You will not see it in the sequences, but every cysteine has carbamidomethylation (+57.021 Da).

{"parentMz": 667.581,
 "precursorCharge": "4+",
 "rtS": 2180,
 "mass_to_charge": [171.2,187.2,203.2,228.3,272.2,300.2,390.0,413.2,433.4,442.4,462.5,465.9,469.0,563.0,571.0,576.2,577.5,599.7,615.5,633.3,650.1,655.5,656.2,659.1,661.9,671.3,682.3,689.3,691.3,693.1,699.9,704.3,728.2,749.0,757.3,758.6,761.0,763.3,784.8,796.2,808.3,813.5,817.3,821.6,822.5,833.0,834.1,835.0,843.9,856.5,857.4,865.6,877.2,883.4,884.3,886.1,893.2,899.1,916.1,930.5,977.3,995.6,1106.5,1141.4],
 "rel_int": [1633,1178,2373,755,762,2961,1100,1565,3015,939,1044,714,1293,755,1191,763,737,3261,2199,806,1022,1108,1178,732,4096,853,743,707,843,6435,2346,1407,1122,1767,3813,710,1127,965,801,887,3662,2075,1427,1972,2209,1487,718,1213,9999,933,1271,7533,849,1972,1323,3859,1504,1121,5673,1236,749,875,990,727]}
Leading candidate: HIGDDGSNSVATEPWLRPGTSETLK
ID confidence: high, 90%
Formula: C114H179N33O41; Calculated monoisotopic mass: 2666.2936 Da; Explained intensity: 30%; Bond coverage: 9 of 24; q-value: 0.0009
Assignments:
  577.5 y5
  693.1 y12²⁺
  462.5 y12³⁺
  757.3 y13²⁺
  808.3 y14²⁺
  843.9 y15²⁺
  563.0 y15³⁺
  893.2 y16²⁺
  682.3 b7
  796.2 b8
  883.4 b9
  442.4 b9²⁺
  995.6 b19²⁺
  633.3 b13-H2O²⁺
  884.3 b9+i

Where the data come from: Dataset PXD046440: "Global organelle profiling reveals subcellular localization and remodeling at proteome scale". Species in the dataset: Homo sapiens and Human coronavirus OC43. The study maps the subcellular location of human proteins by immuno-capture of organelles and subcellular structures from HEK293 cells carrying CRISPR-introduced endogenous tags, followed by mass spectrometry. It also profiles how protein localization changes after infection with coronavirus OC43. A centrifugation-based nuclear/organelle/cytosol fractionation complements the immunoprecipitations. Sample details: strain: HEK293; material: cells. Digestion: trypsin. MS2 spectra: HCD, acquired on Orbitrap Fusion Lumos. The fragment scans are low resolution (about ±0.5 m/z).